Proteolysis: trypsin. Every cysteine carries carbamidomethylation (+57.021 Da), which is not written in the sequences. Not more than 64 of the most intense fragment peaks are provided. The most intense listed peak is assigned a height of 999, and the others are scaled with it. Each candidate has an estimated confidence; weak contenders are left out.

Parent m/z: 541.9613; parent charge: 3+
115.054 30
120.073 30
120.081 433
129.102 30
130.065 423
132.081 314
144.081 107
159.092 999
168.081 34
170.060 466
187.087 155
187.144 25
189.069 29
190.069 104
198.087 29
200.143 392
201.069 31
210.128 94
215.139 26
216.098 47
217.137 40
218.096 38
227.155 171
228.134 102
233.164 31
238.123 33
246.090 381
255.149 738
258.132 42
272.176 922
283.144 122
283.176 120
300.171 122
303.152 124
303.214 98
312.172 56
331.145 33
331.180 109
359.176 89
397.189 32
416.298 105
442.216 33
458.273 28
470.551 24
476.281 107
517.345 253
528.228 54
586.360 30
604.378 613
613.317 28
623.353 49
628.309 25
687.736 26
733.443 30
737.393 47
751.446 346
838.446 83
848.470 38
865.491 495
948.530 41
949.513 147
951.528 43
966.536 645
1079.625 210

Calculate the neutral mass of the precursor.
Mass (neutral) 1622.862 Da, computed as (m/z − 1.00728) × 3.

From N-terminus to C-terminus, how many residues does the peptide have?
The peptide has 14 residues.

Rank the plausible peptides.
WLGGMLTNFSTIRK
Probability correct: 99%

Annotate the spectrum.
303.214: y2; 416.298: y3; 517.345: y4; 604.378: y5; 751.446: y6; 865.491: y7; 966.536: y8; 1079.625: y9; 300.171: b2; 129.102: y1-H2O; 733.443: y6-H2O; 848.470: y7-NH3; 948.530: y8-H2O; 949.513: y8-NH3; 272.176: a2; 187.144: int(LT-CO); 189.069: int(GM); 198.087: int(TN-H2O); 215.139: int(LT); 216.098: int(TN); 228.134: int(LGG); 246.090: int(GGM); 359.176: int(LGGM); 458.273: int(STIR); 120.081: imm F; 159.092: imm W

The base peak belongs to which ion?
The signal at m/z 159.092 corresponds to imm W, namely the immonium ion of tryptophan.

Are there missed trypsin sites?
Number missed: 1, directly after R13.

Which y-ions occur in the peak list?
y2, y3, y4, y5, y6, y7, y8 and y9.